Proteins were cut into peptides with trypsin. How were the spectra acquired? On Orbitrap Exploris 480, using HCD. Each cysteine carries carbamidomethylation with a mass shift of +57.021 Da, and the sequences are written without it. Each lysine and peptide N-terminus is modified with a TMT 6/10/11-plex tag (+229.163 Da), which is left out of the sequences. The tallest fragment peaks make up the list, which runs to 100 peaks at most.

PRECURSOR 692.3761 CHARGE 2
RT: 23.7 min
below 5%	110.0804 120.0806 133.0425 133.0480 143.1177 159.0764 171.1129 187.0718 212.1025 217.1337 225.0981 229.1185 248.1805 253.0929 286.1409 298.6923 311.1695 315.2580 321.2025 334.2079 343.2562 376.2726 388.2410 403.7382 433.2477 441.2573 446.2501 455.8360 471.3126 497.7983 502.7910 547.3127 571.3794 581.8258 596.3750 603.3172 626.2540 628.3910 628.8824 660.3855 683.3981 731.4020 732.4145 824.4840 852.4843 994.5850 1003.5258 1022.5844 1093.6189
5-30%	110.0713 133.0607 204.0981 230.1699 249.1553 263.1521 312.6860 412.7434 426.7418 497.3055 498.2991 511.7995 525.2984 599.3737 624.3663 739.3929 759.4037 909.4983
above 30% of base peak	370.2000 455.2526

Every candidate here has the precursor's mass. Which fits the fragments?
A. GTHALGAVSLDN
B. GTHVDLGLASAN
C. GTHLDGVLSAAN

(B)

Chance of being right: 0.99
Peak annotations: 110.07: imm H | 133.06: y1 | 143.12: int(LG-CO) | 159.08: int(AS) | 171.11: int(LG) | 187.07: y2-NH3 | 204.10: y2 | 229.12: int(DL) | 230.17: cleaved tag | 286.14: int(DLG) | 388.24: b2 | 426.74: b6++ | 446.25: b7-H2O++ | 455.25: b7++ | 497.31: a3 | 502.79: b8-H2O++ | 511.80: b8++ | 525.30: b3 | 547.31: b9++ | 581.83: b10-H2O++ | 596.38: a4 | 624.37: b4 | 739.39: b5 | 824.48: a6 | 852.48: b6 | 909.50: b7 | 994.59: a8 | 1022.58: b8 | 1093.62: b9